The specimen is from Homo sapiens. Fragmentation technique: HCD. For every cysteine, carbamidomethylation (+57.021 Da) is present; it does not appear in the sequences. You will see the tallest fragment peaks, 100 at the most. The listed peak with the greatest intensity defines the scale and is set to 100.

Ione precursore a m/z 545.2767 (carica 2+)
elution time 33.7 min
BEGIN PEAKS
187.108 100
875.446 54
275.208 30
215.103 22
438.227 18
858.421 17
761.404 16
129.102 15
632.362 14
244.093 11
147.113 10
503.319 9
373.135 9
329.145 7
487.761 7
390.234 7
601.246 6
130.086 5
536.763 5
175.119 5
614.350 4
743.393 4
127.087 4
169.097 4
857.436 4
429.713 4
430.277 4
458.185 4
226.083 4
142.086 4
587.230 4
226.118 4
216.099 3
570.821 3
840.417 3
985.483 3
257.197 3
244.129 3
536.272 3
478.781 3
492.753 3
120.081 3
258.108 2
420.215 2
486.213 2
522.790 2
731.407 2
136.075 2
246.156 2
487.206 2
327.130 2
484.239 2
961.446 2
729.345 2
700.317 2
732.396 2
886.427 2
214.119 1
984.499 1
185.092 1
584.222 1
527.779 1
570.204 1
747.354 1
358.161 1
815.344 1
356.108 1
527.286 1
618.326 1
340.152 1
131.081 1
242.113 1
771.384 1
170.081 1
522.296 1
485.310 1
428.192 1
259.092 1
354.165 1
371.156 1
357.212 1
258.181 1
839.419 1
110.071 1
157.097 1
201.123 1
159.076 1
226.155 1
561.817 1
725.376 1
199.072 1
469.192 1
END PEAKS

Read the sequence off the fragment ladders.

The precursor at m/z 545.2767, charge 2+, has a neutral mass of 1088.539 Da.

From the C-terminus, the y series, with water plus one proton (19.018) as its origin:
y1 147.113: +128.095 = K
y2 275.208: +128.095 = K
y3 390.234: +115.026 = D
y4 503.319: +113.085 = L/I
y5 632.362: +129.043 = E
y6 761.404: +129.042 = E
y7 875.446: +114.042 = N
The last y ion falls 214.10 short of MH+, which corresponds to possibly D + V

b series, read from the N-terminus, starting from a proton (1.007):
b2 215.103: +214.096 = possibly D + V
b3 329.145: +114.042 = N
b4 458.185: +129.040 = E
b5 587.230: +129.045 = E
b6 700.317: +113.087 = L/I
b7 815.344: +115.027 = D
From the last b ion up to MH+ less water: 256.19 = maybe K + K

Sequence with mass gaps: <gap 214.096>NEELDKK. Mass does not tell L from I, so L stands for either.

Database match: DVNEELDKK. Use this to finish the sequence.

214.096 Da is DV, whose residues add up to 214.095.
The peptide's calculated mass is 1088.535 Da.

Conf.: high, 99%
Annotation: y1-18 129.102, y1-17 130.086, y1 147.113, a2 187.108, VN internal 214.119, b2 215.103, NE-28 internal 216.099, NE-18 internal 226.083, NE internal 244.093, DK internal 244.129, y2-18 257.197, y2-17 258.181, EE internal 259.092, y2 275.208, b3 329.145, ELD-18 internal 340.152, LDK internal 357.212, ELD internal 358.161, NEE internal 373.135, y3 390.234, y7-17(2+) 429.713, y7(2+) 438.227, b4 458.185, y4-18 485.310, EELD internal 487.206, y8(2+) 487.761, y4 503.319, precursor-18(2+) 536.272, precursor-17(2+) 536.763, b5-17 570.204, b5 587.230, y5-18 614.350, y5 632.362, b6 700.317, y6-18 743.393, y6 761.404, b7 815.344, y7-18 857.436, y7-17 858.421, y7 875.446